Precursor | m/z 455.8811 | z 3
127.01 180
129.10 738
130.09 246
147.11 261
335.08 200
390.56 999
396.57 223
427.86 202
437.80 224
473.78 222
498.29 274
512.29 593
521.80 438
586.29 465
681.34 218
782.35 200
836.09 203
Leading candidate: no confident match
Neutral mass: 1364.621 Da

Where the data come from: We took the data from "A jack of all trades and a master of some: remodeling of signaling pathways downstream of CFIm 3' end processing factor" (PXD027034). Taxon: Homo sapiens. Urea lysis, reduction and alkylation, Lys-C/trypsin digestion, C18 desalting, TMT 6-plex labelling, IMAC phosphopeptide enrichment; nano-LC C18 90 min gradient, Q Exactive HF, top-10 data-dependent acquisition. The sample: material: cultured cells (cell line). MS/MS acquired on Q Exactive HF.